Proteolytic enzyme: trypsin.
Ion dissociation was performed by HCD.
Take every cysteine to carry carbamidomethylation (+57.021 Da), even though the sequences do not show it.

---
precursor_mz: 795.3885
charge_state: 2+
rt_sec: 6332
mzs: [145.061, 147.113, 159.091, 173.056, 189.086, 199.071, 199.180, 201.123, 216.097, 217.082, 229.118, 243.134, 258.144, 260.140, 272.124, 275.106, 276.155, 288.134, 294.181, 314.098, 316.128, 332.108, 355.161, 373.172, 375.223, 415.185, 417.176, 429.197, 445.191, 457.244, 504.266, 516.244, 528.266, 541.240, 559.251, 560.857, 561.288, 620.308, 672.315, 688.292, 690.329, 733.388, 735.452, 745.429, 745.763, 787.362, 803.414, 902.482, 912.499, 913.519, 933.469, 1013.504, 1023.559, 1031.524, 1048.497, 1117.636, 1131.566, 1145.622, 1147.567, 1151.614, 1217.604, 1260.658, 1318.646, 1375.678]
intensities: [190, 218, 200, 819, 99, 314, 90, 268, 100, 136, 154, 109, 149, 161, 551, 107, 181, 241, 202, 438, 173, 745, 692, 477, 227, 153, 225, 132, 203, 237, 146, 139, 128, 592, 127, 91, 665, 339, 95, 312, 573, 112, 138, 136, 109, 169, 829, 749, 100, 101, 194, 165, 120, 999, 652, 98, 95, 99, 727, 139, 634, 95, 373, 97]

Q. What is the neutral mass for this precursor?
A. M = (m/z − 1.00728) × 2 = 1588.762 Da.

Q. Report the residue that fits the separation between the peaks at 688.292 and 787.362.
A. Subtraction gives 99.070, which matches the residue mass of valine (V) (99.068).

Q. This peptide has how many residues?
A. A total of 13 residues.

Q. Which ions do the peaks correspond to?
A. 145.061 (a_1), 147.113 (y_1), 159.091 (immonium W), 173.056 (b_1), 201.123 (int. VT), 229.118 (int. EV), 243.134 (int. LE), 258.144 (y_2-H2O), 260.140 (int. TW-CO), 272.124 (b_2), 276.155 (y_2), 288.134 (int. TW), 316.128 (int. WE), 355.161 (b_3-H2O), 373.172 (b_3), 375.223 (y_3), 415.185 (int. EGEV), 417.176 (int. TWE), 429.197 (int. LEGE), 504.266 (y_4), 516.244 (int. VTWE), 541.240 (b_4-H2O), 559.251 (b_4), 561.288 (y_5), 672.315 (y_6-H2O), 688.292 (b_5), 690.329 (y_6), 787.362 (b_6), 803.414 (y_7), 902.482 (y_8), 1031.524 (y_9), 1217.604 (y_10), 1318.646 (y_11)

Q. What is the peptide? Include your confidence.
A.
* (+43.01)-EVTWEVLEGEVEK: 99%

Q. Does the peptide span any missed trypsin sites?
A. Count: 0.

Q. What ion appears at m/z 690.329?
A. The m/z 690.329 peak is y_6, meaning the last 6 residues (EGEVEK), charge 1+.

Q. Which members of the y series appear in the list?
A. y1, y2, y3, y4, y5, y6, y7, y8, y9, y10 and y11.